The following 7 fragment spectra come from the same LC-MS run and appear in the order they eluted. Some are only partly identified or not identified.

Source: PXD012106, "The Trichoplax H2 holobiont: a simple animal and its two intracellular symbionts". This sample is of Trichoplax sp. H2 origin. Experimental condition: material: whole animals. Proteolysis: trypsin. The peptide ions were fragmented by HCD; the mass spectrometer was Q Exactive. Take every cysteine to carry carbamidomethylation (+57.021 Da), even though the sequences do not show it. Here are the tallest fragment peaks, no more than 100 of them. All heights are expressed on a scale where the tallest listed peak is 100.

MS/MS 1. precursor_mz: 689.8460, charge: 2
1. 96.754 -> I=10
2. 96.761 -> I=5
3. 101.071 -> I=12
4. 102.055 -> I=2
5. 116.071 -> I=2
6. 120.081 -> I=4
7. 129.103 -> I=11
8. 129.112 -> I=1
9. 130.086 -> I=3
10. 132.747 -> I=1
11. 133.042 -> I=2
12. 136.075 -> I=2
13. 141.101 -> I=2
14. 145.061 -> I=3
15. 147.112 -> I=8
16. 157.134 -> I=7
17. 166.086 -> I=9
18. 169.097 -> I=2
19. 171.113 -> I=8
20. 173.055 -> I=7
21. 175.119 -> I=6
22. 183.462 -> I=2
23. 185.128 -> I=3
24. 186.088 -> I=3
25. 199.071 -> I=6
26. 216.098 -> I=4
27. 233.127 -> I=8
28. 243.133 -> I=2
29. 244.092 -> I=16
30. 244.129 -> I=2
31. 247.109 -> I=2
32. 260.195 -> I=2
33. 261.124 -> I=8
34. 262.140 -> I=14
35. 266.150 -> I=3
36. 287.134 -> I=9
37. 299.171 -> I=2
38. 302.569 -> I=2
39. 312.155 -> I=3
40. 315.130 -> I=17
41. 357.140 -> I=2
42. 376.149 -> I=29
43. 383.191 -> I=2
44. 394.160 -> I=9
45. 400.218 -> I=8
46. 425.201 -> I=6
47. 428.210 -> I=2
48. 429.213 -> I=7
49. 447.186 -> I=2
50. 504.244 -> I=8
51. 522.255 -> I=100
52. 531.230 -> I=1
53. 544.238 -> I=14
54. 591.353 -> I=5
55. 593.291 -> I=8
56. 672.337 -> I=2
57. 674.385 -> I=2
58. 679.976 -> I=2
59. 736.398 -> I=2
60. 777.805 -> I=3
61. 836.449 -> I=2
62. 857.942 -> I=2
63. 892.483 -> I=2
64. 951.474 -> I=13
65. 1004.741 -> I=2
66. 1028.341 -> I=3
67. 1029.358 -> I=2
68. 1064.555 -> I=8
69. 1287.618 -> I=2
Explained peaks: {"b4": 315.13, "b3": 244.09, "y9": 951.47, "y1-18": 129.10, "a4": 287.13, "y10": 1064.56, "a5": 400.22, "y1": 147.11, "b2": 173.06, "y5": 591.35, "a3": 216.10, "y1-17": 130.09, "a2": 145.06, "immonium Y": 136.08, "y8": 836.45, "y2": 260.20, "b5": 428.21}
Top candidate: N(deam)GAAIDTGSPYAIK
Probability correct: 0.98
Elemental formula: C60H95N15O22
Cleavages seen: 8 of 13
Protein match: Sulfite oxidase (TRIADDRAFT_22538, B3RRA2)
Residues: 264-277
Order taken from the database: N1-G2, T7-S9, P10-A12

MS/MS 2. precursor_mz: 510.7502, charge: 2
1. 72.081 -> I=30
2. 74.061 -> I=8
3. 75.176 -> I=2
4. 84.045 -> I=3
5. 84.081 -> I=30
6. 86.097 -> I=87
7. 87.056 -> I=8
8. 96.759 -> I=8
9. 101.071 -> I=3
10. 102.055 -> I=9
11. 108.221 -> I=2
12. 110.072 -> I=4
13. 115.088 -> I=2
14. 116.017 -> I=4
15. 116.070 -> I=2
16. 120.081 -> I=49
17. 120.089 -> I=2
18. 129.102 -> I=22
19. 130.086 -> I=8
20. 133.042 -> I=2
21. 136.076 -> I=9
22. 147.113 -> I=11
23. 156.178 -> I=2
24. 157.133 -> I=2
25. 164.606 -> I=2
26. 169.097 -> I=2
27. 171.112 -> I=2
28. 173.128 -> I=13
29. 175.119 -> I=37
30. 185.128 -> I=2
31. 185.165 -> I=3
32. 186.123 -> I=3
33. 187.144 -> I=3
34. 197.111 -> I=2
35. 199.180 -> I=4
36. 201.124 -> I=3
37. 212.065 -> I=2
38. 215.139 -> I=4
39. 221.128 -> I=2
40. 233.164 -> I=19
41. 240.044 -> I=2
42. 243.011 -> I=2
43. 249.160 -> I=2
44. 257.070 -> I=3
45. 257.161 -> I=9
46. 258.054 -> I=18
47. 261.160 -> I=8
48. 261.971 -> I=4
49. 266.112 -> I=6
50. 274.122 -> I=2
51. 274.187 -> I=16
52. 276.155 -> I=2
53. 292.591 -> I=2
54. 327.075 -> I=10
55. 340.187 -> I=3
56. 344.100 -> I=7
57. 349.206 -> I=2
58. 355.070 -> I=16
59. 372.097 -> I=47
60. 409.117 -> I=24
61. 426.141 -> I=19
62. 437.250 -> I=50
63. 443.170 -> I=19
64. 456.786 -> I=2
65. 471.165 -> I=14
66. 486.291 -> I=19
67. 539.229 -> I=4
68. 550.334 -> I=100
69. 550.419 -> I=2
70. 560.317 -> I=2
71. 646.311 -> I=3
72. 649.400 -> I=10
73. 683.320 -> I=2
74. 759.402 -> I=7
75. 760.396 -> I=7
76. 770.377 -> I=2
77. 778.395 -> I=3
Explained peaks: {"y4": 550.33, "immonium L/I": 86.10, "y3": 437.25, "b3": 372.10, "y1": 175.12, "immonium V": 72.08, "a4": 443.17, "b2": 258.05, "b3-17": 355.07, "y2": 274.19, "b4": 471.17, "y5": 649.40, "immonium Y": 136.08, "y2-17": 257.16, "immonium N": 87.06, "a3": 344.10, "N(-nh3)N internal": 212.07, "a1": 133.04, "b2-18": 240.04}
Top candidate: CN(-nh3)NVLYVR
Probability correct: 0.50
Also possible: CNN(-nh3)VLYVR [0.25]

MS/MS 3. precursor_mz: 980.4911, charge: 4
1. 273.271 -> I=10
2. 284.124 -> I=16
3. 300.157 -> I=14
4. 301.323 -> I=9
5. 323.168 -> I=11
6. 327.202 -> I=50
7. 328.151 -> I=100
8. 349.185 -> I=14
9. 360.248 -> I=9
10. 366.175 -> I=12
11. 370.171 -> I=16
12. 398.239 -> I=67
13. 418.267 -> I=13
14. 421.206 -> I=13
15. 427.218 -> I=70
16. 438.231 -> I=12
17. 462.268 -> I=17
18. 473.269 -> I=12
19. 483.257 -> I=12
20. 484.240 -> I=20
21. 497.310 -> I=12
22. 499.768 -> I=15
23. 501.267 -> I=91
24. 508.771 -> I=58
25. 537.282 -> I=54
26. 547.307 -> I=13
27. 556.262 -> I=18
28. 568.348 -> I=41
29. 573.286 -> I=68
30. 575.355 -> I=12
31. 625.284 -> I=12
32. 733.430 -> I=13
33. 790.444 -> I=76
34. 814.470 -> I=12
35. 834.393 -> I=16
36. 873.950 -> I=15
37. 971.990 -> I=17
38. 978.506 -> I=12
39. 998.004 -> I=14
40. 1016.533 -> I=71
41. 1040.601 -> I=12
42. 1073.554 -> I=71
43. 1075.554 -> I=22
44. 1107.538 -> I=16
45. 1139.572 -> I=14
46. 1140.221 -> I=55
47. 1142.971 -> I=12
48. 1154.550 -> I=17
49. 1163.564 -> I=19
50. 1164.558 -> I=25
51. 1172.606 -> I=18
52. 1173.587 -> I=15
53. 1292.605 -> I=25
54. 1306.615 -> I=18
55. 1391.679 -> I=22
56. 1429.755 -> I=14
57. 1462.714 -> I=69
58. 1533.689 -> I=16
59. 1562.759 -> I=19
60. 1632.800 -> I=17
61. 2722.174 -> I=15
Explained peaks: {"b5": 501.27, "y8": 790.44, "y11": 1073.55, "y10": 1016.53, "y10(2+)": 508.77, "y11(2+)": 537.28, "b5-17": 484.24, "y12": 1172.61, "y25(2+)": 1306.62, "y4": 462.27, "b4-18": 370.17, "PEG internal": 284.12, "y10-18(2+)": 499.77, "EGI internal": 300.16, "y15": 1429.76, "y3": 349.19, "y33(3+)": 1139.57, "y7": 733.43, "PPPE internal": 421.21, "y5": 575.36, "b10": 978.51, "a5": 473.27, "b5-18": 483.26}
Top candidate: SVSNLPPPEGIDVEFDEVSNPHQGTVVGPEGGTLISSR isolated at M+2
Probability correct: 0.85
Elemental formula: C169H266N46O61
Cleavages seen: 12 of 37
Protein match: Death domain-containing protein (TRIADDRAFT_24276, B3RVS2)
Residues: 20-57
Order taken from the database: S1-L5, P6-G10, I11-V13, E14-Q23, G24-V26, P29-E30, G32-T33, S36-R38

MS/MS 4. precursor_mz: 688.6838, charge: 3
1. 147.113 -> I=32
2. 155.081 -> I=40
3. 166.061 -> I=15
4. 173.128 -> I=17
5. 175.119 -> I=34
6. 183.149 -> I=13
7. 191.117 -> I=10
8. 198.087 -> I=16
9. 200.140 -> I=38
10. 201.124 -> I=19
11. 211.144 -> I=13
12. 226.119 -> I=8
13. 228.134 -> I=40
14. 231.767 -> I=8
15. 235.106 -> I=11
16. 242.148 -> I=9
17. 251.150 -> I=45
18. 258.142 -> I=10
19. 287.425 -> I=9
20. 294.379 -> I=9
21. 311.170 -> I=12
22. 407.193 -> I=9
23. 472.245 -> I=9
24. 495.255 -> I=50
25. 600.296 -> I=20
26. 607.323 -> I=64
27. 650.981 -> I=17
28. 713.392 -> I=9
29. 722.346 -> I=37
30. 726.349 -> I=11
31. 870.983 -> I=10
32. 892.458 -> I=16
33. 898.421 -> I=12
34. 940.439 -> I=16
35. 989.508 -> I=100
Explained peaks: {"y9": 989.51, "y5": 607.32, "y9(2+)": 495.26, "PG internal": 155.08, "AK internal": 200.14, "y6": 722.35, "y1": 175.12, "b6": 600.30, "y8": 892.46, "SF internal": 235.11, "b7": 713.39}
Top candidate: GAKEDVLQSFPGLN(deam)GLFDR
Probability correct: 0.90
Elemental formula: C92H142N24O30
Cleavages seen: 7 of 18
Protein match: Uncharacterized protein (TRIADDRAFT_63110, B3RW74)
Residues: 168-186
Order taken from the database: G1-V6, Q8-F10, G12-L13, G15-D18

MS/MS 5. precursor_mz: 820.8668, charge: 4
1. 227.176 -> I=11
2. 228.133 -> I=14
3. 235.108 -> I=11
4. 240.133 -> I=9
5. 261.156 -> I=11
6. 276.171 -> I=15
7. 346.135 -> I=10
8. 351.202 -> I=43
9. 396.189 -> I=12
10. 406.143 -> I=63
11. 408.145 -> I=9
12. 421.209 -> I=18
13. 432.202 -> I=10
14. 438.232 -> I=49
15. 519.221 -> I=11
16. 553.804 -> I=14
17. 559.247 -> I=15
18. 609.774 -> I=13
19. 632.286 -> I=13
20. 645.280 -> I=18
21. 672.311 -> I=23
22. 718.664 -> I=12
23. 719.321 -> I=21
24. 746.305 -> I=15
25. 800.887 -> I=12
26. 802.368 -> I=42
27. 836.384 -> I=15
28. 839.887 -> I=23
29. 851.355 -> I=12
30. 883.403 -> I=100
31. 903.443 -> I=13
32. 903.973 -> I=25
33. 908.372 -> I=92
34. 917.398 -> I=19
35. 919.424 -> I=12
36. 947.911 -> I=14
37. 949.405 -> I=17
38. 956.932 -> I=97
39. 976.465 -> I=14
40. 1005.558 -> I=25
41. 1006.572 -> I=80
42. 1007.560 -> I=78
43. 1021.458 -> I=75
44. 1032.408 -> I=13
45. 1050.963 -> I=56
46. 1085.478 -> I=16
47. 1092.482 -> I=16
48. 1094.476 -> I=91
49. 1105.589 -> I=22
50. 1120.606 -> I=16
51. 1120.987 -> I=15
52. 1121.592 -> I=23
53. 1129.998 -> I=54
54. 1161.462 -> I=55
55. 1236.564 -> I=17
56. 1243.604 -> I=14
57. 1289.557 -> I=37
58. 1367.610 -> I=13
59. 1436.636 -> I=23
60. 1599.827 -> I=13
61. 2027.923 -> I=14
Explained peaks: {"y15(2+)": 883.40, "y16(2+)": 956.93, "b7": 908.37, "y19(2+)": 1094.48, "b8": 1021.46, "y18(2+)": 1050.96, "y10": 1161.46, "y20(2+)": 1130.00, "y4": 438.23, "y3": 351.20, "y7": 802.37, "y11": 1289.56, "y12": 1436.64, "y14(2+)": 839.89, "y8": 917.40, "y11(2+)": 645.28, "b3": 421.21, "b11": 1236.56, "y19-18(2+)": 1085.48, "b9": 1092.48, "FK internal": 276.17, "y20-18(2+)": 1120.99, "y16-18(2+)": 947.91, "b12": 1367.61, "y9": 1032.41, "b11-18(2+)": 609.77, "b6": 851.36, "FS internal": 235.11}
Top candidate: KYEWEN(deam)GLASGMFSELFKEDDSNYSFGK isolated at M+1
Probability correct: 0.90
Elemental formula: C148H207N33O50S
Cleavages seen: 18 of 27
Protein match: AB hydrolase-1 domain-containing protein (TRIADDRAFT_64238, B3S705)
Residues: 28-55
Order taken from the database: K1-E3, W4-N6, E15-L16, S22-Y24, F26-K28

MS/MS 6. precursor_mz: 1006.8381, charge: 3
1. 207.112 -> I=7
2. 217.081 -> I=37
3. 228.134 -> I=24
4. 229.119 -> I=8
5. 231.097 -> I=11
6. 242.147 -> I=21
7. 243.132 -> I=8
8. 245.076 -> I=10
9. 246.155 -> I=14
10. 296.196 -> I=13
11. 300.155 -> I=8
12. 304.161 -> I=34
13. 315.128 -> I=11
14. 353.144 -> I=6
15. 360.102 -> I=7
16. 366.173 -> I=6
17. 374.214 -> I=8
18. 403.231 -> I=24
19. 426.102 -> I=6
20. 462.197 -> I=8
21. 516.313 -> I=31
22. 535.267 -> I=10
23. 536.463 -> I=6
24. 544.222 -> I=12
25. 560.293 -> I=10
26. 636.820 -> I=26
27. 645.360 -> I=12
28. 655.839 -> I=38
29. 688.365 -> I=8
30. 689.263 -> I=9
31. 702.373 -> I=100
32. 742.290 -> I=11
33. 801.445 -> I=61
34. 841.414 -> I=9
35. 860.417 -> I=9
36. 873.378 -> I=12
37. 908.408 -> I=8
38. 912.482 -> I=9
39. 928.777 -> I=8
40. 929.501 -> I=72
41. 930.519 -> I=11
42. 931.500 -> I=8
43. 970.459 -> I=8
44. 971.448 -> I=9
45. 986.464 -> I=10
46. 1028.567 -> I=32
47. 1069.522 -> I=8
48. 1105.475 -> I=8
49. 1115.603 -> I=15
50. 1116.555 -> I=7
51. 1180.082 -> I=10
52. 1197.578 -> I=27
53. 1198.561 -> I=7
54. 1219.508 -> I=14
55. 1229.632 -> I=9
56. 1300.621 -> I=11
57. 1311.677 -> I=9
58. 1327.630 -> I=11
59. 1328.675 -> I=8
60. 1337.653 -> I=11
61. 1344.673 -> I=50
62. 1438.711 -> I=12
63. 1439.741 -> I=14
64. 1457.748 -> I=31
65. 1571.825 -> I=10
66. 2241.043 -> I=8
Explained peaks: {"y6": 702.37, "y8": 929.50, "y7": 801.45, "y12": 1344.67, "b2": 217.08, "y2": 304.16, "y9": 1028.57, "y13": 1457.75, "y4": 516.31, "VQ internal": 228.13, "y3": 403.23, "y10": 1115.60, "y13-18": 1439.74, "y5": 645.36, "b8": 873.38, "DQA internal": 315.13, "b7-18": 742.29, "y12-17": 1327.63, "b9": 986.46, "DE internal": 245.08, "y11": 1229.63, "y8-17": 912.48, "b6": 689.26, "EI internal": 243.13, "ID internal": 229.12, "DAL internal": 300.16, "DQAF internal": 462.20, "DED internal": 360.10}
Top candidate: SEIDEDALLDQAFLLDNSVQVGELVER isolated at M+1
Probability correct: 0.99
Elemental formula: C130H209N33O49
Cleavages seen: 16 of 26
Protein match: Elongation factor Ts, mitochondrial (TRIADDRAFT_23029, B3RRU7)
Residues: 246-272
Order taken from the database: S1-E2, I3-D6, A7-L8, D10-L14, E26-R27

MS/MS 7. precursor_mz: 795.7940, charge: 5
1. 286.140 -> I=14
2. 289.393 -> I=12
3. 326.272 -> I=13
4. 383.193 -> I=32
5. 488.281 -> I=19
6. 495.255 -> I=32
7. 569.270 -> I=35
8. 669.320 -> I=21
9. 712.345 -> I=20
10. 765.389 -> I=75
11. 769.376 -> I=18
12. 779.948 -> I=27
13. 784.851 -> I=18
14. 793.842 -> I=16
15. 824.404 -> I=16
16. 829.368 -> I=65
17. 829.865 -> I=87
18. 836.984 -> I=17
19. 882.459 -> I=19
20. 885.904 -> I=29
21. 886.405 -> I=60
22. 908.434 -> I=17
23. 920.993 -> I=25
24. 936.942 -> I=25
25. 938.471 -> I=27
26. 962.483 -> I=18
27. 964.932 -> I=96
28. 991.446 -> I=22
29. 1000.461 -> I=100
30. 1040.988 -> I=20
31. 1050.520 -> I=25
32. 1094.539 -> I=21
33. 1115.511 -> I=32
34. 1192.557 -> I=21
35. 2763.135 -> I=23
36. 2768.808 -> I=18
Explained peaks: {"y18(2+)": 1000.46, "y17(2+)": 964.93, "y14(2+) iso1": 829.87, "b6": 765.39, "y14(2+)": 829.37, "y15(2+) iso1": 886.41, "b4": 569.27, "y4": 495.26, "b6(2+)": 383.19, "y15(2+)": 885.90, "y18-18(2+)": 991.45, "y22(2+)": 1192.56, "y19-18(2+)": 1040.99, "y7": 882.46, "y6": 769.38, "y13-18(2+)": 784.85, "y13(2+)": 793.84, "VGE internal": 286.14}
Top candidate: YNKYPVPVGESEILGVEVAGTIAEMDEEALHHSNFK isolated at M+2
Probability correct: 0.90
Elemental formula: C177H270N44O58S
Cleavages seen: 11 of 35
Protein match: Enoyl reductase (ER) domain-containing protein (TRIADDRAFT_23019, B3RR52)
Residues: 46-81
Order taken from the database: Y1-Y4, P5-V6, P7-L14, G15-V18, G20-T21, E24-A29, S33-K36